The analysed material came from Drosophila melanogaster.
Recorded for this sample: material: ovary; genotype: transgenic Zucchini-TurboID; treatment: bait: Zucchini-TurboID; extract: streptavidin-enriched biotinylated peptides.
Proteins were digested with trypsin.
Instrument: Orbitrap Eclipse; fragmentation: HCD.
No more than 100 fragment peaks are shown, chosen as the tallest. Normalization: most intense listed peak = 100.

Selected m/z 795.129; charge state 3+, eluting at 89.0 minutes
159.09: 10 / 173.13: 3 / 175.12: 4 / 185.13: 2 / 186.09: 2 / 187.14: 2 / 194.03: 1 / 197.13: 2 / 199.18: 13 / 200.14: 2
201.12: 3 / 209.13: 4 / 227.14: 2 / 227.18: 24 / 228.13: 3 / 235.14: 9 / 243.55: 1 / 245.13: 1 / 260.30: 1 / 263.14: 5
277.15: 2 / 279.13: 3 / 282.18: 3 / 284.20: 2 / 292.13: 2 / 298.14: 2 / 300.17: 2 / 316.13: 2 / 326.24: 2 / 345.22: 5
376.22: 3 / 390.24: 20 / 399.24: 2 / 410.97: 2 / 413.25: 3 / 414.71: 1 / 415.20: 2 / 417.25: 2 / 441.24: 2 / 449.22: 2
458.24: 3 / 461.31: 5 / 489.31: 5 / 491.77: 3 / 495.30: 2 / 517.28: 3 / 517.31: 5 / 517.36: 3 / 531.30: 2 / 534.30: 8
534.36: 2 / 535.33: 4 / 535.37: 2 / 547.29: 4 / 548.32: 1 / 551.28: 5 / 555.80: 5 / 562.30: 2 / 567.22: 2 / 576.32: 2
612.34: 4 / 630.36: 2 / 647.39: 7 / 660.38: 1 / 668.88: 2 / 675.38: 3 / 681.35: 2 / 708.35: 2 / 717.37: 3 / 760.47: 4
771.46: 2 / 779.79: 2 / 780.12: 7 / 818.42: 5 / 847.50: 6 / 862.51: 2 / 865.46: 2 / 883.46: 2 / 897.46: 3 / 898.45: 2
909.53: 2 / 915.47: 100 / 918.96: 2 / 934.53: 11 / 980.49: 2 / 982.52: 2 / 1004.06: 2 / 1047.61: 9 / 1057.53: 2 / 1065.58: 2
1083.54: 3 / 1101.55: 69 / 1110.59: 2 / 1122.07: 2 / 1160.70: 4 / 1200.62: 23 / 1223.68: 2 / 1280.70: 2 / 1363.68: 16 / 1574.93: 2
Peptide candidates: {"ANLDKVNQVQIILSSILPYVR": "99%"}
Molecular formula: C108H183N29O31
Calculated monoisotopic mass: 2382.3635 Da
Explained intensity: 17%
Protein: Serine/threonine-protein phosphatase PP2A 65 kDa regulatory subunit (Pp2A-29B, P36179)
Position in protein: 313-333
Termini: one end was not made by the enzyme
Marked peaks:
  175.12 y1
  186.09 b2
  263.14 b5-NH3^2+
  491.77 b9^2+
  517.28 y4-NH3
  534.30 y4
  547.29 b10-NH3^2+
  555.80 b10^2+
  612.34 b11^2+
  630.36 y5-NH3
  647.39 y5
  668.88 b12^2+
  760.47 y6
  847.50 y7
  865.46 b8-H2O
  883.46 b8
  934.53 y8
  1047.61 y9
  1110.59 b10
  1160.70 y10
  1223.68 b11